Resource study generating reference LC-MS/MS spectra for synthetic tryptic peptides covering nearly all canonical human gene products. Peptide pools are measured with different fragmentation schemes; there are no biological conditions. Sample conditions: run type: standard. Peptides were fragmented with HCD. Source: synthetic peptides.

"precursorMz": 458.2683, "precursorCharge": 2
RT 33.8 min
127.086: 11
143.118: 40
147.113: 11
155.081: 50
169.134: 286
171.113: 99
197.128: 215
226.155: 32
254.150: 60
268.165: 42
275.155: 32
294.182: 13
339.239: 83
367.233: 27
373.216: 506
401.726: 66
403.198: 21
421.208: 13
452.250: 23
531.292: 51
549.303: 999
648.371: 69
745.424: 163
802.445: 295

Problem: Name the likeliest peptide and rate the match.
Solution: LGPVPGTFK (0.99)

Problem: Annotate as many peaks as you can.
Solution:
y1: 147.113
y2: 294.182
y4: 452.250
y5: 549.303
y5++: 275.155
y6: 648.371
y7: 745.424
y7++: 373.216
y8: 802.445
y8++: 401.726
b2: 171.113
b3: 268.165
b4: 367.233
y5-H2O: 531.292
a2: 143.118
a4: 339.239
int GP-CO: 127.086
int GP: 155.081
int PV-CO: 169.134
int PV: 197.128
int GPV: 254.150
int PGTF: 403.198

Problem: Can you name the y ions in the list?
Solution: y1, y2, y4, y5, y6, y7 and y8.

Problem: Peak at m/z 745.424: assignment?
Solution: At m/z 745.424: y7, corresponding to the last 7 residues (PVPGTFK), charge 1+.

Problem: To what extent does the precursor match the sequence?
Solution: With a calculated m/z of 458.2686, the error comes to -0.6 ppm.